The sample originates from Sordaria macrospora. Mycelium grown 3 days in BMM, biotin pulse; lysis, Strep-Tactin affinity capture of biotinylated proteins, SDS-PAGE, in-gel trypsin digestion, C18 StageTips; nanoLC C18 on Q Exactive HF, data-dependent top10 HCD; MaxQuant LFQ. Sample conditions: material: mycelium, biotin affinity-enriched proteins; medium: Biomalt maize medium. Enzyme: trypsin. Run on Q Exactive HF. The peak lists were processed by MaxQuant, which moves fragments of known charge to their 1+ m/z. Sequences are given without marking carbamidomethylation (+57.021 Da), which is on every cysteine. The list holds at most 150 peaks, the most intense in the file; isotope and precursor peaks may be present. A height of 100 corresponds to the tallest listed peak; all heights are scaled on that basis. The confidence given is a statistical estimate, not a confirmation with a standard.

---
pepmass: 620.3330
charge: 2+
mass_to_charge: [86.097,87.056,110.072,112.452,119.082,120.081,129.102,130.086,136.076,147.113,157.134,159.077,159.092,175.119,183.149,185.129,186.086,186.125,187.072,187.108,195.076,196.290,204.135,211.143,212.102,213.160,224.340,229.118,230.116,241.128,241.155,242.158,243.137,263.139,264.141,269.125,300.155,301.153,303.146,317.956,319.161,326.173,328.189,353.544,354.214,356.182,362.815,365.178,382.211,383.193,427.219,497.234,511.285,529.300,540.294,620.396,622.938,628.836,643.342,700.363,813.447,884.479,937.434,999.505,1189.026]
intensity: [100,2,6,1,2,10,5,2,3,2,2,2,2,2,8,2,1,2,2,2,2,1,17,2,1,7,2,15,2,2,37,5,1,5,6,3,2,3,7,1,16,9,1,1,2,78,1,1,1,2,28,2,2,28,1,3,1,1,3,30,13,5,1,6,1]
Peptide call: [Formyl]-VIDALGNPIDGK
Reliability: probable, 90%
Precursor error: +0.6 ppm | Intensity explained: 86% | Bond coverage: 9 of 11 | Protein: ATP synthase subunit alpha (SMACR_05959, A0A8S8ZW40) | Protein positions: 148-159 | Order not shown by the fragments: V1-I2, P8-I9
Marked peaks: 86.097 L/I immonium; 356.182 b3; 241.155 b2; 700.363 y7; 529.300 y5; 427.219 b4; 204.135 y2; 319.161 y3; 229.118 internal ID; 813.447 y8; 326.173 internal PID; 183.149 internal PI-CO; 213.160 a2; 999.505 y10; 129.102 y1-H2O; 884.479 y9; 242.158 b2+i; 301.153 y3-H2O; 643.342 y6; 269.125 internal GNP; 159.077 internal DA-CO; 187.072 internal DA; 130.086 y1-NH3; 147.113 y1; 511.285 y5-H2O; 383.193 internal PIDG; 300.155 internal IDA; 185.129 internal AL; 211.143 internal PI; 87.056 N immonium; 186.125 y2-H2O; 187.108 y2-NH3; 157.134 internal AL-CO; 382.211 internal LGNP; 328.189 a3; 212.102 internal NP